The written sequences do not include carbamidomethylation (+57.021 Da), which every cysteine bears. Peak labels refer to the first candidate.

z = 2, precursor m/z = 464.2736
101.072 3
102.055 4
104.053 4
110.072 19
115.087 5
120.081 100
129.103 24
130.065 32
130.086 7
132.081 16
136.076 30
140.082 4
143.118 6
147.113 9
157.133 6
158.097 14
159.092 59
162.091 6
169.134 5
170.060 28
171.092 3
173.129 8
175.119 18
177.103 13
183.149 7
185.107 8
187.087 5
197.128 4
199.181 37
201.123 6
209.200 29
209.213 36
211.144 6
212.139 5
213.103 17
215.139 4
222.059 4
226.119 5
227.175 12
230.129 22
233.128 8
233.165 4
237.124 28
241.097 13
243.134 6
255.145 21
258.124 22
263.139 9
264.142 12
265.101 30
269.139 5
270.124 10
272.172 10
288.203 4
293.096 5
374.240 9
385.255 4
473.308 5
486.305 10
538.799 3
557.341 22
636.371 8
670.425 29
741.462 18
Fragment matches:
  175.119 y1 +R
  272.172 y2 +P
  385.255 y3 +L
  486.305 y4 +T
  557.341 y5 +A
  670.425 y6 +L
  741.462 y7 +A
  258.124 b2 +WA
  255.145 y2-NH3
  230.129 a2
  159.092 W immonium
Candidate: WALATLPR [very high, 99%]
Elemental formula: C44H70N12O10; Monoisotopic mass: 926.5338 Da; Precursor error: -1.2 ppm; Share of listed intensity explained: 25%

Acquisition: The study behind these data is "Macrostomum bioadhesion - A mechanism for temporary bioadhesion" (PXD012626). The sample is from Macrostomum lignano. Sample details: strain: DV1. Protease used: trypsin. The instrument was Q Exactive, and the fragmentation method was HCD.